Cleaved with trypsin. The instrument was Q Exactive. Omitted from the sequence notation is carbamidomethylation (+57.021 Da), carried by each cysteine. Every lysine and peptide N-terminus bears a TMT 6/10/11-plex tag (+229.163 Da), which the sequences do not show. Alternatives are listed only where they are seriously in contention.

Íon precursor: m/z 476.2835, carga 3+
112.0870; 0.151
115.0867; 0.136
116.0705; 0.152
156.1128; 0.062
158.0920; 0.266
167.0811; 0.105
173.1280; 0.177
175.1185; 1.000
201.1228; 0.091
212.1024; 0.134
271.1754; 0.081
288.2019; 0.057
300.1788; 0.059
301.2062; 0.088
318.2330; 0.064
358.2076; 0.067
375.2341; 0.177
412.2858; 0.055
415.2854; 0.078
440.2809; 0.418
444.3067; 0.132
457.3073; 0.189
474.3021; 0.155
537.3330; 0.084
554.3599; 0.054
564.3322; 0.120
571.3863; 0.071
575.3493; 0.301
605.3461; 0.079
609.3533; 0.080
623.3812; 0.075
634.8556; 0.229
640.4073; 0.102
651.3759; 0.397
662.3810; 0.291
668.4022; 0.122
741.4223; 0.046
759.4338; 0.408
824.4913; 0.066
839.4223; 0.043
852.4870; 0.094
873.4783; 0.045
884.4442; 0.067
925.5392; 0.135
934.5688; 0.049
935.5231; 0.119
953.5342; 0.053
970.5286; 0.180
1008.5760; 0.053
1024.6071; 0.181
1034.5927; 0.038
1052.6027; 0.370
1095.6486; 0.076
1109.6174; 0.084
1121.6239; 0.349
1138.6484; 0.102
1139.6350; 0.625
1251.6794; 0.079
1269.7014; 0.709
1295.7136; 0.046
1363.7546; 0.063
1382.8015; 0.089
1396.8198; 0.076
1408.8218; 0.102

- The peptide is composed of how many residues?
  11 residues long.

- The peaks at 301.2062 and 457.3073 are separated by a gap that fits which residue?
  The residue mass of arginine (R) is 156.1011, which matches the gap of 156.1011.

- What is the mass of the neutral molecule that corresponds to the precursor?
  From (m/z − 1.00728) × 3 we get 1425.829 Da.

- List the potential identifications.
  ARPNPSTVSIR (99%)

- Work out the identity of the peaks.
  112.09	imm(R-17)
158.09	y1-17
173.13	int(TV-28)
175.12	y1
201.12	int(TV)
212.10	int(PN)
271.18	y2-17
288.20	y2
301.21	b1
358.21	y3-17
375.23	y3
440.28	b2-17
457.31	b2
474.30	y4
537.33	b3-17
554.36	b3
575.35	y5
640.41	a4
651.38	b4-17
662.38	y6
668.40	b4
741.42	y7-18
759.43	y7
824.49	a6
852.49	b6
873.48	y8
925.54	a7
935.52	b7-18
953.53	b7
970.53	y9
1024.61	a8
1034.59	b8-18
1052.60	b8
1121.62	b9-18
1139.64	b9

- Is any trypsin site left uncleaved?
  No site was missed.

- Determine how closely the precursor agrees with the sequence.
  Error +2.2 ppm vs. calculated m/z 476.2824.